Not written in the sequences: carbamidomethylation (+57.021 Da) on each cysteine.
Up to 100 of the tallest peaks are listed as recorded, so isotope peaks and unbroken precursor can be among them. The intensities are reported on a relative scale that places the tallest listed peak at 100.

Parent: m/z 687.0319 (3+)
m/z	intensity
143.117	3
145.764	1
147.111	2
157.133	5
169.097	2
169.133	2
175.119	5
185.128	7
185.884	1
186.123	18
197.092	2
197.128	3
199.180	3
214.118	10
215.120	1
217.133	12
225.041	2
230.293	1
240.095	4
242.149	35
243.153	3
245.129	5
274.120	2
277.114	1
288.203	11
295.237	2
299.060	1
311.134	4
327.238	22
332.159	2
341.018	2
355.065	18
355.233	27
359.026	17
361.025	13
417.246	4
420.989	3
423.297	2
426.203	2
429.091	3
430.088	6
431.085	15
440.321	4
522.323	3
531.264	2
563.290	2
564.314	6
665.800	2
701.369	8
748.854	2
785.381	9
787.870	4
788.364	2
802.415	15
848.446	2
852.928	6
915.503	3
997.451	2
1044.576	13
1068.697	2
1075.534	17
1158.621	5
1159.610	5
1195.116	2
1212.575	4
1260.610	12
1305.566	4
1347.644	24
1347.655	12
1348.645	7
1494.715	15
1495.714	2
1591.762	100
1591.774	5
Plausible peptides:
1. IAGLIPFSGQCITHFEIR	confident, 99%
Formula: C94H147N25O25S
Monoisotopic mass: 2058.0721 Da
Error: +0.9 ppm
Intensity explained: 42%
Bond coverage: 15 of 17
Observed mass: 2058.074 Da
Fragment matches: a2+ 157.13; y1+ 175.12; b2+ 185.13; b3+ 242.15; b3+ isotope 243.15; y2+ 288.20; a4+ 327.24; int. PFS 332.16; b4+ 355.23; y3+ 417.25; y4+ 564.31; y5+ 701.37; y13-NH3++ 787.87; y6+ 802.42; y14++ 852.93; y7+ 915.50; y8+ 1075.53; y10+ 1260.61; y11+ 1347.64; y11+ isotope 1348.65; y12+ 1494.72; y12+ isotope 1495.71; y13+ 1591.77

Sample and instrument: Sample source (organism): Flavobacterium johnsoniae. Experimental condition: strain: CJ1827 (streptomycin-resistant derivative of ATCC 17061); material: cell lysate; medium: Casitone Yeast Extract (CYE); extract: anti-GFP co-immunoprecipitation after DSSO cross-linking. Proteins were cut into peptides with trypsin. The mass spectrometer was Q Exactive Plus. The software merged each recognised isotope cluster into one peak at charge 1.